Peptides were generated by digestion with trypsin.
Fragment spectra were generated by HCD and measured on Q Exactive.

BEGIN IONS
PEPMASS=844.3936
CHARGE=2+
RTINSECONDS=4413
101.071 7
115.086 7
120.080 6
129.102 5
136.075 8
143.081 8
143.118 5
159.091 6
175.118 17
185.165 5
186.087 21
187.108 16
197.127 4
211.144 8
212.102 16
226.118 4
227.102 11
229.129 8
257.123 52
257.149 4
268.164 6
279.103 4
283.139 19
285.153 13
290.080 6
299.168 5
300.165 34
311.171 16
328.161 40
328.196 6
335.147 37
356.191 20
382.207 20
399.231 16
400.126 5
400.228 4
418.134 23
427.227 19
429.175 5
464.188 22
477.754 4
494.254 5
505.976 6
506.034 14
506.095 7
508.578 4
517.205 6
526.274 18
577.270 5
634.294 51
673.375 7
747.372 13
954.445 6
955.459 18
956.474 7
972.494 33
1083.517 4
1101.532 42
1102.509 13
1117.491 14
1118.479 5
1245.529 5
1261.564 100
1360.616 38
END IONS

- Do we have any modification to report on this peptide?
  Yes; carbamidomethylation on C7 and carbamidomethylation on C15.

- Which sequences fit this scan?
  AAGGAVC[Carbamidomethyl]EQPLGLEC[Carbamidomethyl]R (confident, 99%)

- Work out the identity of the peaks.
  175.118 y1, 335.147 y2, 464.188 y3, 577.270 y4, 634.294 y5, 747.372 y6, 972.494 y8, 1101.532 y9, 1261.564 y10, 1360.616 y11, 143.081 b2, 257.123 b4, 328.161 b5, 427.227 b6, 955.459 y8-NH3, 1083.517 y9-H2O, 115.086 a2, 229.129 a4, 300.165 a5, 399.231 a6, 186.087 int AGG, 211.144 int PL, 226.118 int QP, 268.164 int PLG, 285.153 int GGAV, 290.080 int C[Carbamidomethyl]E, 400.126 int C[Carbamidomethyl]EQ-H2O, 418.134 int C[Carbamidomethyl]EQ, 517.205 int VC[Carbamidomethyl]EQ, 101.071 imm. Q

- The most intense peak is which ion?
  The ion at m/z 1261.564 is y10, corresponding to the last 10 residues (CEQPLGLECR), charge 1+.

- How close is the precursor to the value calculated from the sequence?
  Error in ppm: -5.4 (calculated m/z 844.3982).

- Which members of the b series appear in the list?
  b2, b4, b5 and b6.

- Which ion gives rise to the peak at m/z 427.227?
  Identity of m/z 427.227: b6 - the first 6 residues (AAGGAV), charge 1+.